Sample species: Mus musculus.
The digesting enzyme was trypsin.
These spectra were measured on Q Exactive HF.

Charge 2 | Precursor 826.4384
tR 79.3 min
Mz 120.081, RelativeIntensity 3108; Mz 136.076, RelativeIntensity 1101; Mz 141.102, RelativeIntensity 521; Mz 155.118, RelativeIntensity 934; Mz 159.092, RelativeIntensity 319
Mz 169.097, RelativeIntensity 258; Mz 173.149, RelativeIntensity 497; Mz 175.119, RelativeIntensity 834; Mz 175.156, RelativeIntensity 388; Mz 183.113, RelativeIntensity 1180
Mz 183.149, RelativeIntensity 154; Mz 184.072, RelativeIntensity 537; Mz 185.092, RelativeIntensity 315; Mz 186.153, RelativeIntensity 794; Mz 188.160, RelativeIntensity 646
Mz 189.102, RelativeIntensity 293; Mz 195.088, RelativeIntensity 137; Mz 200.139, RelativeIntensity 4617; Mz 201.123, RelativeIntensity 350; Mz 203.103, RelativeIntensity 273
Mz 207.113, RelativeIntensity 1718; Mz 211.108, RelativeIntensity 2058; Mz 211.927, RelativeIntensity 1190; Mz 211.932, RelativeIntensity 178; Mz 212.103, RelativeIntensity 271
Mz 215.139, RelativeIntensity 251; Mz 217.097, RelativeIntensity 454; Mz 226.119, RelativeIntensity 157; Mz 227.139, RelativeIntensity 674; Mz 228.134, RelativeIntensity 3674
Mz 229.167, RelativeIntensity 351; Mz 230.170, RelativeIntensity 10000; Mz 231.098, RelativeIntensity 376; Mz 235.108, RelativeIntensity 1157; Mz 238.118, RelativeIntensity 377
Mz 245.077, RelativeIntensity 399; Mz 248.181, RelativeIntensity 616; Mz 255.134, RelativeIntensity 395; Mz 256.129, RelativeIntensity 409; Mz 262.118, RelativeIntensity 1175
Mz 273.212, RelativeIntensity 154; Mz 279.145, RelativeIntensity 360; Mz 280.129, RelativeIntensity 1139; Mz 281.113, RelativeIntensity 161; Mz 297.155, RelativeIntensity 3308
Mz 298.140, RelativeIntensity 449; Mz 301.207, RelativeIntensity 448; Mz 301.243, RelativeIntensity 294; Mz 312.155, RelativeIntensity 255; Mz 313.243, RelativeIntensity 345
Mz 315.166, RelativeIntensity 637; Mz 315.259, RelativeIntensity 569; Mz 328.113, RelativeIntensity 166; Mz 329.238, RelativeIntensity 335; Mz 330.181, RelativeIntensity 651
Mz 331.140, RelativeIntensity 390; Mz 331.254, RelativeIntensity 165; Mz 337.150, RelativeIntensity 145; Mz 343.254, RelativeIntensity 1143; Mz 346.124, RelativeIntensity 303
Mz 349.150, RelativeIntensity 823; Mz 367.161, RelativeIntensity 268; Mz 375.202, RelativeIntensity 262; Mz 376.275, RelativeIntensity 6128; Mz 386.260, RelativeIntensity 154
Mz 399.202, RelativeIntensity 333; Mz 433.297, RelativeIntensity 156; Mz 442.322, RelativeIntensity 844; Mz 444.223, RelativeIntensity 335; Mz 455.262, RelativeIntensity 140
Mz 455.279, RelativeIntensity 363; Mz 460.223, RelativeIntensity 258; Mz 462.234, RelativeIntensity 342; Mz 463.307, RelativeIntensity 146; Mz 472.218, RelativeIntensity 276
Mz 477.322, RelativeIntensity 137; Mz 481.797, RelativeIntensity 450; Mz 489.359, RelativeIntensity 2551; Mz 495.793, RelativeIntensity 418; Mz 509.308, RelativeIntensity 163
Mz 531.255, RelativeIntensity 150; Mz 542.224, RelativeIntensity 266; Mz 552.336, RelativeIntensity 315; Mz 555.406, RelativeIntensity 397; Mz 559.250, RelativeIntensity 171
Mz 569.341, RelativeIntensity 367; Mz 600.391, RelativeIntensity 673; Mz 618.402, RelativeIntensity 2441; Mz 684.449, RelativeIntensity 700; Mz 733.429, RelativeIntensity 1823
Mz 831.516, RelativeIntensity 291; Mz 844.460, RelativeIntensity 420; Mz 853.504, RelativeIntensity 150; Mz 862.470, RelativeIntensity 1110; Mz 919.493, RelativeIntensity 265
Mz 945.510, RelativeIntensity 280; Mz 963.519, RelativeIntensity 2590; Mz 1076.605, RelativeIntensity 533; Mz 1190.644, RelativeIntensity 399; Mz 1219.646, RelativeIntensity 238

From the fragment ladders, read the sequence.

With a charge of 2+, the precursor at m/z 826.4384 amounts to 1650.862 Da as a neutral molecule.

y-ion series, C-terminus onward, starting at 19.018 (water plus a proton):
y1 376.275: +357.257 = K(+229.16)
y2 489.359: +113.084 = L/I
y3 618.402: +129.043 = E
y4 733.429: +115.027 = D
y5 862.470: +129.041 = E
y6 963.519: +101.049 = T
y7 1076.605: +113.086 = L/I
y8 1190.644: +114.039 = N
Beyond the last y ion, up to the whole peptide (MH+): 461.23 = an unresolved gap

b ions read from the N-terminal end; the starting point is a proton (1.007):
b2 228.134: +227.127 = possibly A + R, or L/I + N, or Q + V (order not shown)
b3 315.166: +87.032 = S
b4 462.234: +147.068 = F

What the steps support is {227.127}SFNLTEDELK(tmt); they leave the rest open. L stands for leucine or isoleucine, which have the same mass.

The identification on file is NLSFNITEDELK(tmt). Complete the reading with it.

227.127 Da is NL, whose residues add up to 227.127.
The peptide's calculated mass is 1650.867 Da.

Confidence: 99%
Explained peaks: 376.28 -> y1, 489.36 -> y2, 618.40 -> y3, 733.43 -> y4, 862.47 -> y5, 963.52 -> y6, 1076.61 -> y7, 1190.64 -> y8, 228.13 -> b2, 315.17 -> b3, 462.23 -> b4, 600.39 -> y3-H2O, 844.46 -> y5-H2O, 945.51 -> y6-H2O, 211.11 -> b2-NH3, 297.16 -> b3-H2O, 298.14 -> b3-NH3, 444.22 -> b4-H2O, 559.25 -> b5-NH3, 200.14 -> a2, 183.11 -> int(LS-H2O), 201.12 -> int(LS), 203.10 -> int(TE-CO), 207.11 -> int(SF-CO), 215.14 -> int(IT), 217.10 -> int(SF-H2O), 231.10 -> int(TE), 235.11 -> int(SF), 245.08 -> int(ED), 262.12 -> int(FN), 328.11 -> int(TED-H2O), 331.14 -> int(SFN-H2O), 346.12 -> int(TED), 349.15 -> int(SFN), 375.20 -> int(FNI), 120.08 -> imm F, 230.17 -> whole tag